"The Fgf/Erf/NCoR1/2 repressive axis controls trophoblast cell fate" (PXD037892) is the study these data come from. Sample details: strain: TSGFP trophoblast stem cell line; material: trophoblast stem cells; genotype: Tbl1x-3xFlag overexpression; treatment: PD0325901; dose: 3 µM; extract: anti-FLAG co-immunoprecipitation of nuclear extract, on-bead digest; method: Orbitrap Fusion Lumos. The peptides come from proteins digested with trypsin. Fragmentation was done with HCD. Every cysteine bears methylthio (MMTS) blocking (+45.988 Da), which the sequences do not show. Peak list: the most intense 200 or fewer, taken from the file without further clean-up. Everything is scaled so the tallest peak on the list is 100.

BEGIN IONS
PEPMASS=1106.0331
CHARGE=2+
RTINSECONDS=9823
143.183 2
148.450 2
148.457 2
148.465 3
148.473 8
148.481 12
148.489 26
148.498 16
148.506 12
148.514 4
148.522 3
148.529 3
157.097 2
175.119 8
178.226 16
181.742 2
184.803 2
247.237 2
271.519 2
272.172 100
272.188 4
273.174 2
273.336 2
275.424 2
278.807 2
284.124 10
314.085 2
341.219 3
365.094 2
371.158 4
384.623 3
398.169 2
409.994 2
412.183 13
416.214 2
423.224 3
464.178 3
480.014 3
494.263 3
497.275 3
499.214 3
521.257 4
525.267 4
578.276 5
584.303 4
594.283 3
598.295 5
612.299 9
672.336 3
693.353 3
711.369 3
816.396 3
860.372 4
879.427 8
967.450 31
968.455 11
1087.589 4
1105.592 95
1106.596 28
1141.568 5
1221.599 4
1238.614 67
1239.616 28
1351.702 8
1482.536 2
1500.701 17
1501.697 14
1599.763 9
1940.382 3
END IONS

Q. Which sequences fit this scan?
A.
1) SPGEQLVCLPPVEAFPNDPR (0.99)

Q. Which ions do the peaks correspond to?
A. 272.172 is y2, 1238.614 is y11, 1239.616 is y11 M+1, 1500.701 is y13, 1501.697 is y13 M+1, 412.183 is PGEQ internal, 284.124 is PGE internal, 1599.763 is y14, 612.299 is b6, 1351.702 is y12, 175.119 is y1, 1141.568 is y10, 598.295 is y5, 584.303 is a6, 860.372 is b8, 1221.599 is y11-NH3, 525.267 is PGEQL internal, 371.158 is b4, 499.214 is b5, 594.283 is b6-H2O, 423.224 is PPVE internal, 693.353 is b7-H2O, 816.396 is y7, 711.369 is b7, 341.219 is QLV internal, 494.263 is PPVEA internal, 273.174 is y2 M+1, 157.097 is a2

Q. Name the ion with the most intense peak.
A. The identity of the m/z 272.172 peak is y2: the last 2 residues (PR), charge 1+.

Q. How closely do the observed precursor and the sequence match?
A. Calc. m/z 1106.0323, error +0.7 ppm.

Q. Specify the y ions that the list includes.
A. y1, y2, y5, y7, y10, y11, y12, y13 and y14.